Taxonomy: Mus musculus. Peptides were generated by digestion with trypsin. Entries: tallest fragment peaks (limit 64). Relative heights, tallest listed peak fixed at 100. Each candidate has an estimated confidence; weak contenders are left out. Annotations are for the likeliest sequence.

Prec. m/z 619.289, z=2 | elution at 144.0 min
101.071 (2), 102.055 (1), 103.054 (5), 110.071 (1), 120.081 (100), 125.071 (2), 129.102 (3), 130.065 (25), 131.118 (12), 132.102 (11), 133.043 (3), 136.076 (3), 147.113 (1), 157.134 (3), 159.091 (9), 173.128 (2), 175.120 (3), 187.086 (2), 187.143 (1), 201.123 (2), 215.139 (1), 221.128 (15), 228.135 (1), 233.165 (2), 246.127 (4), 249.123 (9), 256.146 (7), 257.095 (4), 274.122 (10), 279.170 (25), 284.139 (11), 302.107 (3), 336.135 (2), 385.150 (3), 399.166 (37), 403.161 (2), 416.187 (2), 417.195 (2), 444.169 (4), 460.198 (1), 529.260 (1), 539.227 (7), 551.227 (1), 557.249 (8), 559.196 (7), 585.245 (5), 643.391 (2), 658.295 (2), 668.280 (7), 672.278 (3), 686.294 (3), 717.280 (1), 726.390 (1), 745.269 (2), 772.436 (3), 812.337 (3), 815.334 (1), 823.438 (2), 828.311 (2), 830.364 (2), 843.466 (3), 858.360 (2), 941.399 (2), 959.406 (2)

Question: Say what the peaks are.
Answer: y1+ +L = 132.10, y2+ +F = 279.17, b2+ +LC[Carbamidomethyl] = 274.12, b4+ +PW = 557.25, b5+ +D = 672.28, b6+ +W = 858.36, b7+ +T = 959.41, b7-H2O+ = 941.40, a2+ = 246.13, a4+ = 529.26, a6+ = 830.36, internal-TF-CO = 221.13, internal-TF = 249.12, internal-PW-CO = 256.15, internal-PW = 284.14, internal-DWT-H2O = 385.15, internal-PWD = 399.17, internal-DWT = 403.16, internal-C[Carbamidomethyl]PW = 444.17, internal-C[Carbamidomethyl]PWD = 559.20, internal-PWDW = 585.25, internal-PWDWT = 686.29, imm F = 120.08, imm C(cam) = 133.04, imm W = 159.09

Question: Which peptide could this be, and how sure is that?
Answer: LC[Carbamidomethyl]PWDWTFL 0.99

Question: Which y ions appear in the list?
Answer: y1 and y2.

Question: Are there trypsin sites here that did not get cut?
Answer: No missed sites.

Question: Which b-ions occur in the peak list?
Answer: b2, b4, b5, b6 and b7.